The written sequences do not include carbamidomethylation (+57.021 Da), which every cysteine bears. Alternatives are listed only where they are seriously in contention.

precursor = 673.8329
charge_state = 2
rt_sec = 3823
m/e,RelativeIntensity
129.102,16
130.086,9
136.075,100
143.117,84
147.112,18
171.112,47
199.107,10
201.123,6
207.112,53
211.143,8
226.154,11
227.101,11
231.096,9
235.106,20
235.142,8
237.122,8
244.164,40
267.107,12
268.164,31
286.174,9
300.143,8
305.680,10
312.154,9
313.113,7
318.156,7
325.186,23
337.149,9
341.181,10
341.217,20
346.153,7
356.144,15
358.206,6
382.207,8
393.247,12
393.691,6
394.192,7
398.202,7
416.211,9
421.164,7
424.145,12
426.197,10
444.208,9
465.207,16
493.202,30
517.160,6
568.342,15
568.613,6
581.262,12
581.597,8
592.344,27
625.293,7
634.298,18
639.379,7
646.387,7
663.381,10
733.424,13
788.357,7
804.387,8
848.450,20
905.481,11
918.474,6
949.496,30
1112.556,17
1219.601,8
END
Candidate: AYYTDSGPVFVK
ID confidence: 99%
Competing matches: none
PTMs: none
Explained intensity: 33%
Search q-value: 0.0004
Source protein: Fructosamine-3-kinase (Fn3k, Q9ER35)
Termini: one end was not made by the enzyme
Order taken from the database: A1-Y2, G7-V9, F10-V11
Annotation: y(1)-H2O = 129.102; y(1)-NH3 = 130.086; imm Y = 136.075; y(1) = 147.112; a(2) = 207.112; b(2) = 235.106; int. SGPV = 341.181; y(7)-H2O^2 = 358.206; y(3) = 393.247; y(8)-NH3^2 = 416.211; y(6) = 646.387; y(7) = 733.424; y(8) = 848.450; y(9) = 949.496; y(10) = 1112.556

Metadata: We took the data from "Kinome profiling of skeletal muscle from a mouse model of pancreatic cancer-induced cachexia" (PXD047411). Biological source: Mus musculus. The study examines how pancreatic cancer-induced cachexia changes the active kinome of skeletal muscle. Mice received orthotopic pancreatic cancer cells or a sham surgery. Quadriceps muscle was collected when tumour-bearing mice showed cachexia and was profiled by kinase inhibitor bead enrichment and LC-MS/MS. Sample conditions: strain: C57BL/6J; material: quadriceps muscle; extract: multiplexed kinase inhibitor bead enrichment. The enzyme used for digestion was trypsin. Instrument = Q Exactive HF; fragmentation = HCD.